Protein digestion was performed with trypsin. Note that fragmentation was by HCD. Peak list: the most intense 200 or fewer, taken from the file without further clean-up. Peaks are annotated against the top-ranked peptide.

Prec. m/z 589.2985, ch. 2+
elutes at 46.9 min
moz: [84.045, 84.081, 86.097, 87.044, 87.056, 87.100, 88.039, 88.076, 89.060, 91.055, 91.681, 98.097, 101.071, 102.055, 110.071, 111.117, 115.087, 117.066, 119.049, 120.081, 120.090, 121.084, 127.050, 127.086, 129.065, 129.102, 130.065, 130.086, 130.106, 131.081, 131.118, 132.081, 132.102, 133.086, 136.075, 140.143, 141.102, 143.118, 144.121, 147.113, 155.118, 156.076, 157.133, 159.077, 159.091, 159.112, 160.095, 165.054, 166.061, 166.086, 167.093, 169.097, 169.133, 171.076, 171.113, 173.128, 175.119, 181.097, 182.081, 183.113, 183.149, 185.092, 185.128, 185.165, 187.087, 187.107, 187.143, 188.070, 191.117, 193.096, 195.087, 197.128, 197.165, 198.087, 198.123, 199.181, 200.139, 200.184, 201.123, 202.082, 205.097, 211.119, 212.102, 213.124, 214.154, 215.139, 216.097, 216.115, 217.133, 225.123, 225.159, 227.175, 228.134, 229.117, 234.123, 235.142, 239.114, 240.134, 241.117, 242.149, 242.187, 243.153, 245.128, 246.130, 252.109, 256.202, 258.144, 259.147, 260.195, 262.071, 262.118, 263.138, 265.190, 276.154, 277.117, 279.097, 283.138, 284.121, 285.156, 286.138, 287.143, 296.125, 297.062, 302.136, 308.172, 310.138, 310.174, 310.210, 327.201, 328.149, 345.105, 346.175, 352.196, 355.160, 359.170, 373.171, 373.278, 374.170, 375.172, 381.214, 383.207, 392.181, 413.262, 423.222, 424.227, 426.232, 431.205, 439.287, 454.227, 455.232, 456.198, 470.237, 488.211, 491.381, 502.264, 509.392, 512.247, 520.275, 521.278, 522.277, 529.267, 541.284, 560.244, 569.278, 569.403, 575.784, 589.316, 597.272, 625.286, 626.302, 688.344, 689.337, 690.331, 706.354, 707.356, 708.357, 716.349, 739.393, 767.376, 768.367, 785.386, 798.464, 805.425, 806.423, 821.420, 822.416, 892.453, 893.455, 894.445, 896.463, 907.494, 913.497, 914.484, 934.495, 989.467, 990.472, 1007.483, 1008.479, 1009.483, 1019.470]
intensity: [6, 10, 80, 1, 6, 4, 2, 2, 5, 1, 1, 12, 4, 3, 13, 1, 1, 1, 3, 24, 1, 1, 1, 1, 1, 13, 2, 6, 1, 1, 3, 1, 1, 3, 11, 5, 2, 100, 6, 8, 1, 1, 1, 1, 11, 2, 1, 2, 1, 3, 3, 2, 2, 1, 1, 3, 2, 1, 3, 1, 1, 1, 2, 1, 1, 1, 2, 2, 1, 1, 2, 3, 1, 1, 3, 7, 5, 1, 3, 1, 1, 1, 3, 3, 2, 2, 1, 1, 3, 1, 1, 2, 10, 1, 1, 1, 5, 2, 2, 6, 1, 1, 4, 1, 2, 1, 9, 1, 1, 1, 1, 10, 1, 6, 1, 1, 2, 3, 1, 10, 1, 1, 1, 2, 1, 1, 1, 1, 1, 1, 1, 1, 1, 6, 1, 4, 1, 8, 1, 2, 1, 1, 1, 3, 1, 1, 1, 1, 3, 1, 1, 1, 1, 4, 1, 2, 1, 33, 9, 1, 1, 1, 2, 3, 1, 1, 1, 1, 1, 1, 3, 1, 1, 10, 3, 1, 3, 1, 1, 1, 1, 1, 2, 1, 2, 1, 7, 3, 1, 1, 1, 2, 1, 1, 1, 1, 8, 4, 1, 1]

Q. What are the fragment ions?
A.
mz,ion
147.113,y1 +K
276.154,y2 +E
423.222,y3 +F
520.275,y4 +P
706.354,y5 +W
805.425,y6 +V
892.453,y7 +S
1007.483,y8 +D
171.113,b1 +(cam)-I
286.138,b2 +D
373.171,b3 +S
129.102,y1-H2O
130.086,y1-NH3
502.264,y4-H2O
688.344,y5-H2O
989.467,y8-H2O
355.160,b3-H2O
454.227,b4-H2O
143.118,a1
258.144,a2
159.112,internal SV-CO
169.097,internal SV-H2O
187.107,internal SV
217.133,internal PF-CO
245.128,internal PF
277.117,internal FE
284.121,internal DSV-H2O
302.136,internal DSV
374.170,internal PFE
383.207,internal VWP
431.205,internal WPF
470.237,internal SVWP
488.211,internal DSVW
84.045,immonium E-H2O
84.081,immonium K-NH3
86.097,immonium L/I
88.039,immonium D
102.055,immonium E
120.081,immonium F
159.091,immonium W
87.100,immonium L/I M+1
121.084,immonium F M+1
130.106,y1-H2O M+1
144.121,a1 M+1
160.095,immonium W M+1
246.130,internal PF M+1
259.147,a2 M+1
287.143,b2 M+1
375.172,internal PFE M+1
424.227,y3 M+1
455.232,b4-H2O M+1
521.278,y4 M+1
522.277,y4 M+2
707.356,y5 M+1
708.357,y5 M+2
806.423,y6 M+1
893.455,y7 M+1
990.472,y8-H2O M+1
1008.479,y8 M+1
1009.483,y8 M+2

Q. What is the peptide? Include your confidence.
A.
1) (cam)-IDSVWPFEK, fairly confident